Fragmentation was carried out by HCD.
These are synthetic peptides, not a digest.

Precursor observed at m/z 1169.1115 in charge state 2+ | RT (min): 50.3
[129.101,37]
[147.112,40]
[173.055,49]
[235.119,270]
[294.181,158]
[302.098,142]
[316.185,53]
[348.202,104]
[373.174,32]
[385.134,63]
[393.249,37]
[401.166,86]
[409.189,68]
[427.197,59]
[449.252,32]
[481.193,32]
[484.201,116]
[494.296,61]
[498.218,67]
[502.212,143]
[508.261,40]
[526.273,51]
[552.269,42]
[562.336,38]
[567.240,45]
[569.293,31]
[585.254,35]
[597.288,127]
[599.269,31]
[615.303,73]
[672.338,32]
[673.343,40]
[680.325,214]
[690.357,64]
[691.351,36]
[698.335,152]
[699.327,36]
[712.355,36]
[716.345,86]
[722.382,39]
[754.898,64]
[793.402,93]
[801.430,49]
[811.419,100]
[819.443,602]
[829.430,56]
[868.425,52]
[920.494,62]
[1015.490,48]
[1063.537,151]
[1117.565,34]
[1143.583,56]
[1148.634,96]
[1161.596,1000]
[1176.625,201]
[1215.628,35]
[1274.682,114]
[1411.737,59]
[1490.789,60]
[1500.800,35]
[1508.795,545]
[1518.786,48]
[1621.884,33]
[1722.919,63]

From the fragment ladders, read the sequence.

For the precursor at m/z 1169.1115 in charge state 2+, the neutral mass is 2336.208 Da.

Series: y; read from: C-terminus; start: water plus a proton (19.018):
y1 147.112: +128.094 = K
y2 294.181: +147.069 = F
y3 393.249: +99.068 = V
y4 494.296: +101.047 = T
y6 722.382: +228.086 = a gap, perhaps M + P, or N + N
y7 819.443: +97.061 = P
y8 920.494: +101.051 = T
y ion 1161.596: +241.102 = unidentified residues
y ion 1274.682: +113.086 = L/I
y ion 1411.737: +137.055 = H
y ion 1508.795: +97.058 = P
y ion 1621.884: +113.089 = L/I
y ion 1722.919: +101.035 = T
The last y ion falls 614.30 short of MH+, which corresponds to unidentified residues

Stepping through the b ions from the N-terminus, beginning from a proton (1.007):
b2 173.055: +172.048 = a gap, perhaps D + G
b3 302.098: +129.043 = E
b4 401.166: +99.068 = V
b5 502.212: +101.046 = T
b6 615.303: +113.091 = L/I
b7 716.345: +101.042 = T
b8 829.430: +113.085 = L/I
b10 1063.537: +234.107 = a gap, perhaps A + Y, or F + S, or H + P
b11 1176.625: +113.088 = L/I
b ion 1518.786: +342.161 = a gap, perhaps R + W

These singly charged ions give only part of the sequence: <172.048>EVTLTLPHL<241.102>TP<228.086>TVFK. Each L may be isoleucine.

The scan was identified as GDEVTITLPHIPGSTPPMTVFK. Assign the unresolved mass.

172.048 Da is GD, whose residues add up to 172.048.
241.102 Da is PGS, whose residues add up to 241.106.
228.086 Da is PM, whose residues add up to 228.093.
The peptide's calculated mass is 2336.209 Da.

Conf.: 99%
Peak annotations: 147.112 is y(1); 294.181 is y(2); 393.249 is y(3); 494.296 is y(4); 722.382 is y(6); 819.443 is y(7); 920.494 is y(8); 1161.596 is y(11); 1274.682 is y(12); 1411.737 is y(13); 1508.795 is y(14); 754.898 is y(14)++; 1621.884 is y(15); 1722.919 is y(16); 173.055 is b(2); 302.098 is b(3); 401.166 is b(4); 502.212 is b(5); 615.303 is b(6); 716.345 is b(7); 829.430 is b(8); 1063.537 is b(10); 1176.625 is b(11); 1518.786 is b(15); 129.101 is y(1)-H2O; 801.430 is y(7)-H2O; 1143.583 is y(11)-H2O; 1490.789 is y(14)-H2O; 484.201 is b(5)-H2O; 597.288 is b(6)-H2O; 698.335 is b(7)-H2O; 811.419 is b(8)-H2O; 373.174 is a(4); 1148.634 is a(11); 235.119 is internal PH; 316.185 is internal TIT; 348.202 is internal LPH; 427.197 is internal TPPM; 449.252 is internal TLPH